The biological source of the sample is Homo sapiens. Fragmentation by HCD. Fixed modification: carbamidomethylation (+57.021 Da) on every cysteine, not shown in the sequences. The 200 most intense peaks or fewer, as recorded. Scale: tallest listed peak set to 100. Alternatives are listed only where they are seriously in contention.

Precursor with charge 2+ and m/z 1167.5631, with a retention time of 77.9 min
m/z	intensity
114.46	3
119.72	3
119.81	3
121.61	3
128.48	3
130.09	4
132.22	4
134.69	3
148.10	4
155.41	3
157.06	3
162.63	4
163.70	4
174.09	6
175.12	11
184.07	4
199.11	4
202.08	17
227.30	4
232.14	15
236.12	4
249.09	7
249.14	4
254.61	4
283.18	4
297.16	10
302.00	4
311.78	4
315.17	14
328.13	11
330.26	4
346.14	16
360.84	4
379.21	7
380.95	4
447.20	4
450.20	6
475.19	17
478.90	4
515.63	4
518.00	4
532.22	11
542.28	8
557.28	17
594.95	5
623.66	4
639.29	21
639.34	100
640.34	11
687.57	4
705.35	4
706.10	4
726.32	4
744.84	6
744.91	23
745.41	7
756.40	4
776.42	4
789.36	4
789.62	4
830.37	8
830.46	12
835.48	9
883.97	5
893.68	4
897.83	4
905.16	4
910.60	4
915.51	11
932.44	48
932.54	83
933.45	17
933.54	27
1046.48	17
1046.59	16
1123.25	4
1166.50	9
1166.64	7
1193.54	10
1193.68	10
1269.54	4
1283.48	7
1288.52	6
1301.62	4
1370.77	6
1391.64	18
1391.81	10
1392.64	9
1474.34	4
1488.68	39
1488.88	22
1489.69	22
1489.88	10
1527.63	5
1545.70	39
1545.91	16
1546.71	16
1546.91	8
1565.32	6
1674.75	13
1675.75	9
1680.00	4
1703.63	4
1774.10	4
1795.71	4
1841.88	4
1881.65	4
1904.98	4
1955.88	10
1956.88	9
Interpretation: NSLPTM[Oxidation]EGPPTFNPPVPYFGR
Reliability: probable
Mods: oxidation on M6
Calculated mass: 2333.1151 Da
From protein: Galectin-4 (LGALS4, P56470)
Position in protein: 177-197
Residues the ladder does not order: N1-S2, P4-P17
Matched peaks:
* 174.09 = a2
* 175.12 = y1
* 184.07 = b2-H2O
* 202.08 = b2
* 232.14 = y2
* 297.16 = b3-H2O
* 315.17 = b3
* 379.21 = y3
* 542.28 = y4